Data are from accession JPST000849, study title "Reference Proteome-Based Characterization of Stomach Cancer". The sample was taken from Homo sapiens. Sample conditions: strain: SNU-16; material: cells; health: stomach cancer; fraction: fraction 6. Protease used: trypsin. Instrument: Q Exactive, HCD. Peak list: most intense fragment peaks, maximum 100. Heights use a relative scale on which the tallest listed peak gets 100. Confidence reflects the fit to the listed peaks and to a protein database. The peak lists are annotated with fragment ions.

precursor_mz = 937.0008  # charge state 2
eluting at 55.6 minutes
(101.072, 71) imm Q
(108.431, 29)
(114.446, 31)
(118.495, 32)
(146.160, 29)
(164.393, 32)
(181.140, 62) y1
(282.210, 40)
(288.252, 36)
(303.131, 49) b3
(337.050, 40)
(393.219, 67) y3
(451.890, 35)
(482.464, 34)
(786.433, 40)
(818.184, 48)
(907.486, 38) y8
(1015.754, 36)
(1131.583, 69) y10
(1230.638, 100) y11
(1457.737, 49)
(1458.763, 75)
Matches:
#1 SSQIGAVVSHQSSVIPDR[Label:13C(6)], probability 0.90
Formula: C72[13C]6H131N25O28
Calculated monoisotopic mass: 1871.9797 Da
Precursor mass error: +3.9 ppm
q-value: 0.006
From protein: Pyridoxine-5'-phosphate oxidase (PNPO, Q9NVS9)
Observed mass: 1871.987 Da
Order not shown by the fragments: S1-Q3, I4-V7, S9-H10, Q11-I15, P16-D17